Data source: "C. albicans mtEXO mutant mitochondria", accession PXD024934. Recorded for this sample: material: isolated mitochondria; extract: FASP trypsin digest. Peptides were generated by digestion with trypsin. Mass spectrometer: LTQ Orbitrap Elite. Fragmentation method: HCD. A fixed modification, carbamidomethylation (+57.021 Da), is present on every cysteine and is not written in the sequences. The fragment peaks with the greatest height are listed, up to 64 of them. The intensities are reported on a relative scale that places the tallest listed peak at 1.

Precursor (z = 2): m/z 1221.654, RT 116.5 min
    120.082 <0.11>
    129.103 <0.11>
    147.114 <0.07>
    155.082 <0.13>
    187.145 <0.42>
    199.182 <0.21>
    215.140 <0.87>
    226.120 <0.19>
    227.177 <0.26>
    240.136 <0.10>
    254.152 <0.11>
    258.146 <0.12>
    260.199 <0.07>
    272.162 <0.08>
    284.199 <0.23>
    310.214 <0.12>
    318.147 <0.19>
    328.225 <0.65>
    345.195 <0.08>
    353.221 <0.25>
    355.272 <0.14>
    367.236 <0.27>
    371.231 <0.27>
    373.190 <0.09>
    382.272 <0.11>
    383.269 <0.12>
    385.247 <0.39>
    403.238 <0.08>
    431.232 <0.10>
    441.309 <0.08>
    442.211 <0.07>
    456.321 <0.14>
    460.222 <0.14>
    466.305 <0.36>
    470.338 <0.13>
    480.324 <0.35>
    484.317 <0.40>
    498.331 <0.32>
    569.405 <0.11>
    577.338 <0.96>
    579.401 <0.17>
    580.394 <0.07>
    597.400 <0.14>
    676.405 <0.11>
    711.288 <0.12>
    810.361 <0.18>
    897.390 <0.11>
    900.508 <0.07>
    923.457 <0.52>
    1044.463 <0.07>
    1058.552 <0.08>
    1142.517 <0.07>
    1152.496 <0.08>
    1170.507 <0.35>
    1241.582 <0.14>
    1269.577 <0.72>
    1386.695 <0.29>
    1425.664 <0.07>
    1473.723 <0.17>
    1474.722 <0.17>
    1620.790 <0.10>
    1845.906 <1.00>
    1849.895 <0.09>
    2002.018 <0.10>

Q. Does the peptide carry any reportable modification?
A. None.

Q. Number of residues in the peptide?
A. 24 residues long.

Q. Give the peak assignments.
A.
120.082 immonium F
129.103 y1-18
147.114 y1
155.082 internal PG
187.145 a2
199.182 internal IL-28
215.140 b2
226.120 internal PGA
227.177 internal IL
254.152 internal GVP
260.199 y2
284.199 internal LIG
310.214 b3-18
318.147 internal PGY
328.225 b3
367.236 internal IGVP
373.190 internal PGAF
383.269 internal LIGV
431.232 internal PGYI
441.309 b4
460.222 internal PGAFS
470.338 a5
480.324 b5-18
498.331 b5
569.405 a6
577.338 y5
597.400 b6
676.405 y6
900.508 y8
923.457 y18^2+
1386.695 y13
1473.723 y14
1474.722 y14 isotope
1620.790 y15
1845.906 y18

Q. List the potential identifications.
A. TILIGVPGAFSPACSASHVPGYIK [99%]

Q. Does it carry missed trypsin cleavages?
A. It has none.

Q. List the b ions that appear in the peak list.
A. b2, b3, b4, b5 and b6.

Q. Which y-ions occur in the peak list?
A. y1, y2, y5, y6, y8, y13, y14, y15 and y18.

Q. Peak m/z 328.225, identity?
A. The peak at m/z 328.225 is b3: the first 3 residues (TIL), charge 1+.